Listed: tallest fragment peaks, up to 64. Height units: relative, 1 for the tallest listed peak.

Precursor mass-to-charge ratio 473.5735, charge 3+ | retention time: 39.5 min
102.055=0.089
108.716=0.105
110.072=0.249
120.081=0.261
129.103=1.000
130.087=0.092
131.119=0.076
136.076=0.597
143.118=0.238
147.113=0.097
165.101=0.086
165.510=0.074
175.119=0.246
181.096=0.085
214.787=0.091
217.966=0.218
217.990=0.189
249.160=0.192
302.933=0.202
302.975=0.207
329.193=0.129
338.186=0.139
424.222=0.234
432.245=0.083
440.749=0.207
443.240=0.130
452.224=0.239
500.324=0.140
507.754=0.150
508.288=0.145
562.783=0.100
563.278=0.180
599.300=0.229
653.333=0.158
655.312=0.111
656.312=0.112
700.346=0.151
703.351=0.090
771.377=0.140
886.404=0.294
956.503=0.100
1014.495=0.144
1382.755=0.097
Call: IYQKDATFYNR
ID confidence: secure, 99%
Elemental formula: C65H95N17O19; Calculated mass: 1417.6990 Da; Error: -0.2 ppm; Share of listed intensity explained: 31%; Species: Homo sapiens; Precursor neutral mass: 1417.699 Da
What each peak is:
| m/z | ion |
|---|---|
| 175.12 | y1 |
| 452.22 | y3 |
| 700.35 | y5 |
| 771.38 | y6 |
| 886.40 | y7 |
| 1014.50 | y8 |
| 507.75 | y8^2 |
| 249.16 | a2 |
| 120.08 | immonium F |
| 136.08 | immonium Y |

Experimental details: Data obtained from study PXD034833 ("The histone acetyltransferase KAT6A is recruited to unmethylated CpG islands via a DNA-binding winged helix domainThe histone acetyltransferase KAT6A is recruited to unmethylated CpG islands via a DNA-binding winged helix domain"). The sample was prepared from Homo sapiens. Recorded for this sample: strain: HEK293; material: cells; extract: FLAG immunoprecipitation. The protease used was trypsin. Mass spectrometer: Q Exactive HF. Fragmentation method: HCD.